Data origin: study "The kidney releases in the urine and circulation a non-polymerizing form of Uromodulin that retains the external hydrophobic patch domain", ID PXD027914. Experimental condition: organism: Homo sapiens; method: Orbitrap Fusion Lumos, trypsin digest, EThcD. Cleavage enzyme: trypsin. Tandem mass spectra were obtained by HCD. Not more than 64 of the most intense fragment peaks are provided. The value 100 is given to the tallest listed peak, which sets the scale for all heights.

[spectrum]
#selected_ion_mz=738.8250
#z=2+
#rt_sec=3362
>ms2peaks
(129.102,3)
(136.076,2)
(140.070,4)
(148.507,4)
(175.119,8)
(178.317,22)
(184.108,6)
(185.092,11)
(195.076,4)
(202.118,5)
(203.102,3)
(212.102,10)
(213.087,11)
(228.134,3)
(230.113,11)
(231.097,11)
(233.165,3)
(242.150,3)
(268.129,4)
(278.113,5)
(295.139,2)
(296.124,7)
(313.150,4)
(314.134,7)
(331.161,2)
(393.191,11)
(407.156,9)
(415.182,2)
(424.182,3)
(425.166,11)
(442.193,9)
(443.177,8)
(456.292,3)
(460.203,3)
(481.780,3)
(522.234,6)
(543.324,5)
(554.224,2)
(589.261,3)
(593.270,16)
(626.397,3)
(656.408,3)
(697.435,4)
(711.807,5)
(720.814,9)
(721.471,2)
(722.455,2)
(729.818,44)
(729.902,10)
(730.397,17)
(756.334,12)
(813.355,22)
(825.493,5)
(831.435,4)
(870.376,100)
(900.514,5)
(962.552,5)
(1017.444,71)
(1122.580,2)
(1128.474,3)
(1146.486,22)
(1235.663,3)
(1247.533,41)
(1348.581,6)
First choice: QTTEFGGYAESMR
Confidence: high
PTMs: none
Theoretical neutral mass: 1475.6351 Da
Precursor mass error: +0.2 ppm
Explained intensity: 72%
Bonds covered: 11 of 12
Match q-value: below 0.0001
What each peak is: 870.376 -> y8, 1017.444 -> y9, 729.818 -> precursor-H2O++, 1247.533 -> y11, 1146.486 -> y10, 813.355 -> y7, 593.270 -> y5, 756.334 -> y6, 213.087 -> b2-NH3, 230.113 -> b2, 231.097 -> int. TE, 185.092 -> int. TT-H2O, 393.191 -> y3, 212.102 -> b2-H2O, 442.193 -> b4-H2O, 175.119 -> y1, 443.177 -> b4-NH3, 314.134 -> b3-NH3, 522.234 -> y4, 1348.581 -> y12, 202.118 -> a2, 278.113 -> int. GGY, 313.150 -> b3-H2O, 460.203 -> b4, 1128.474 -> y10-H2O, 589.261 -> b5-H2O, 203.102 -> int. TT, 136.076 -> Y immonium, 331.161 -> b3